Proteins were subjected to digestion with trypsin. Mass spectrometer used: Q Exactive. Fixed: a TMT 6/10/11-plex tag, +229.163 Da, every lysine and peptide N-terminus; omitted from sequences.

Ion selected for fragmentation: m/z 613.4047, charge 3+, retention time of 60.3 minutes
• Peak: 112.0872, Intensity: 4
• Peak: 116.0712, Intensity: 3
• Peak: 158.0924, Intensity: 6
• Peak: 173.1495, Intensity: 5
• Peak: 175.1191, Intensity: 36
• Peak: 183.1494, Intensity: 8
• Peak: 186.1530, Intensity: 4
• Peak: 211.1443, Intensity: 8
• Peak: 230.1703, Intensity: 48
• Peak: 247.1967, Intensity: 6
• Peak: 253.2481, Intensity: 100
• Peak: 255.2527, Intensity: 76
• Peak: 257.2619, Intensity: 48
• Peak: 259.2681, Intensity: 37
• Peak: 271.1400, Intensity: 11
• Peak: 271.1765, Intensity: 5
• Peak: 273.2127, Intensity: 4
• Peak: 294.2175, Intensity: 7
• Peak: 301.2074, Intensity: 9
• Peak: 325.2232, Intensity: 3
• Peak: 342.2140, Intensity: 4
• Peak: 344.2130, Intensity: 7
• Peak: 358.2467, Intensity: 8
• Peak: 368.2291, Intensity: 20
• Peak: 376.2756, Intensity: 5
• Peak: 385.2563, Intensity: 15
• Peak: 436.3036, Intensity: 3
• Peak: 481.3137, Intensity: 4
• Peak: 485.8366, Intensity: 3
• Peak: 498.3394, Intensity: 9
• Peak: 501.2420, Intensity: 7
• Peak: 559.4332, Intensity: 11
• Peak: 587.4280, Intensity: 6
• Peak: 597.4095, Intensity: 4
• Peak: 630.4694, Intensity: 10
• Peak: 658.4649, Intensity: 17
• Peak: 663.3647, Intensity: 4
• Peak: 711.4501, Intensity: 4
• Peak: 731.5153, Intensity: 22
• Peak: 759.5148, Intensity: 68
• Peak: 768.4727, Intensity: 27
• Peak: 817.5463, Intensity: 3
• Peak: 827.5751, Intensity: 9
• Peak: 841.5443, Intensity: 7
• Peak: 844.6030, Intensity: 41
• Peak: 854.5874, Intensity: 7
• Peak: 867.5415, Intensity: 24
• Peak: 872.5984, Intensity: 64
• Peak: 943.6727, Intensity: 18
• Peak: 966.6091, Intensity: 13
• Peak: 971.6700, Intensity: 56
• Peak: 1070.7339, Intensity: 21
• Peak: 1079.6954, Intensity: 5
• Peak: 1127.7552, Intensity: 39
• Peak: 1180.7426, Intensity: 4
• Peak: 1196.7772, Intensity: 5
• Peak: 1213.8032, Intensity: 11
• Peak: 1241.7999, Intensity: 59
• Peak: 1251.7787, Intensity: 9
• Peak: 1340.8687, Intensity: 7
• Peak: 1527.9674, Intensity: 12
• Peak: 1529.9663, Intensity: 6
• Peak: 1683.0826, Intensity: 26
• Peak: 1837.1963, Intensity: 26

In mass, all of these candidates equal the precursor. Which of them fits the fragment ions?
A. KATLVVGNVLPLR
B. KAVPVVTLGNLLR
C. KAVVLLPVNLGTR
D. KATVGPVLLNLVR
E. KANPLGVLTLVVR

KATLVVGNVLPLR, listed as A. Matches (b and y ions) = 21 for A, 7 for B, 6 for C, 8 for D and 6 for E.

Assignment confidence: secure
Annotated peaks: 112.0872 Imm-R-NH3, 158.0924 y1-NH3+, 175.1191 y1+, 183.1494 int LP-CO, 211.1443 int LP, 230.1703 whole tag, 271.1400 int VGN, 271.1765 y2-NH3+, 294.2175 b1++, 368.2291 y3-NH3+, 385.2563 y3+, 481.3137 y4-NH3+, 498.3394 y4+, 559.4332 a1+, 587.4280 b1+, 597.4095 y5+, 630.4694 a2+, 658.4649 b2+, 711.4501 y6+, 731.5153 a3+, 759.5148 b3+, 768.4727 y7+, 844.6030 a4+, 854.5874 b4-H2O+, 867.5415 y8+, 872.5984 b4+, 943.6727 a5+, 966.6091 y9+, 971.6700 b5+, 1070.7339 b6+, 1079.6954 y10+, 1127.7552 b7+, 1180.7426 y11+, 1213.8032 a8+, 1241.7999 b8+, 1251.7787 y12+, 1340.8687 b9+